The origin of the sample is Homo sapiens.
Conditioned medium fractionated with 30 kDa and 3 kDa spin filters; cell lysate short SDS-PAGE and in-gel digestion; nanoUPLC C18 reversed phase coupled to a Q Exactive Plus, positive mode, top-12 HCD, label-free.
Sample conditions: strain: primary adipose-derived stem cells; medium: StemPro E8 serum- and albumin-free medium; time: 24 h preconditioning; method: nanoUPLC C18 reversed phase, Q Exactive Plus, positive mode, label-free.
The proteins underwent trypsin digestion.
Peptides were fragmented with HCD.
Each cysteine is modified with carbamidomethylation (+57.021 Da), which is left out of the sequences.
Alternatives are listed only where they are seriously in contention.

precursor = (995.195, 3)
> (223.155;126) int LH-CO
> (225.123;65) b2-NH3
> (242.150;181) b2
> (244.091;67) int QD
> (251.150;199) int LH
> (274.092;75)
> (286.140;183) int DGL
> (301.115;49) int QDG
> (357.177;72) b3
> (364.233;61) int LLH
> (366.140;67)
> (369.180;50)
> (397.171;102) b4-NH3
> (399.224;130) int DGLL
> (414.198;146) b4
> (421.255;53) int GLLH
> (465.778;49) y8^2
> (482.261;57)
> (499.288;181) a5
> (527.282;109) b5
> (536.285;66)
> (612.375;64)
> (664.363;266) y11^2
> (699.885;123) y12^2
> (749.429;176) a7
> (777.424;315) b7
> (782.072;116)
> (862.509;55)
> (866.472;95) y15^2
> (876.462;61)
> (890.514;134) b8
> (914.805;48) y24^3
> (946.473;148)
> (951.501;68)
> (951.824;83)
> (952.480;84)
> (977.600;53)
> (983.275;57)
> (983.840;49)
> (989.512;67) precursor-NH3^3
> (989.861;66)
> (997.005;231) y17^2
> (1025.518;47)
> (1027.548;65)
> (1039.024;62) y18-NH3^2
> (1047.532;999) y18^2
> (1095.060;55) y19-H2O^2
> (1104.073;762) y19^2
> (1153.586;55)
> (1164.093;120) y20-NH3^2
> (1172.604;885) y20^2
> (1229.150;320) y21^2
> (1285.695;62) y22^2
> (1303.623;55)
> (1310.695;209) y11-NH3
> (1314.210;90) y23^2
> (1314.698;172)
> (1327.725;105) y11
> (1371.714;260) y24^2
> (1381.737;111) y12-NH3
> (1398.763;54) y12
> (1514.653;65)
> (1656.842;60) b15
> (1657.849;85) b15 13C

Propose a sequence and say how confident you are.
1) LQDGLLHITTCSFVAPWNSLSLAQRR, 99%